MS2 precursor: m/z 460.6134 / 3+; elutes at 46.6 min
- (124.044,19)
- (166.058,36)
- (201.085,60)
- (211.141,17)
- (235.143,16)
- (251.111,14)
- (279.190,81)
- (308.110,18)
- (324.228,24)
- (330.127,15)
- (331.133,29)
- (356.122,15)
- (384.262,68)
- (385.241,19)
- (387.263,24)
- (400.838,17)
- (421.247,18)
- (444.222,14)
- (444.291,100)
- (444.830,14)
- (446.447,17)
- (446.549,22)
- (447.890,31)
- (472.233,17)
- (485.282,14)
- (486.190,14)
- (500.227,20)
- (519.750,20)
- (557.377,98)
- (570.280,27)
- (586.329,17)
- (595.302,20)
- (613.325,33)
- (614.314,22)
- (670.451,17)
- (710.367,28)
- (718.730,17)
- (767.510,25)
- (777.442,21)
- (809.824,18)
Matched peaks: 201.085 b2; 211.141 internal LP; 279.190 y5^2; 324.228 internal LPI; 330.127 b3; 384.262 y7^2; 387.263 y3; 444.291 y4; 500.227 b5; 557.377 y5; 595.302 b6-18; 613.325 b6; 670.451 y6; 710.367 b7; 767.510 y7
Assignment: AEELGLPILGVLR
Probability correct: 99%
Mods: none
Formula: C63H110N16O18
Precursor mass error: -0.0 ppm
Explained intensity: 56%
Bond coverage: 8 of 12
Precursor neutral mass: 1378.818 Da
Order not shown by the fragments: A1-E2, L4-G5, V11-R13

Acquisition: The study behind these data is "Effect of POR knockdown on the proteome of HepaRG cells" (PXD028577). Sample species: Homo sapiens. Proteomic effects of CRISPR/Cas9-mediated POR knockdown in the human hepatic cell line HepaRG were studied. Two independent POR knockdown lines were compared with a vector control line using label-free LC-MS/MS, with three biological replicates each. Experimental condition: strain: HepaRG; material: differentiated HepaRG cells. Digestion: trypsin. The peptides were measured on 6550 iFunnel Q-TOF LC/MS.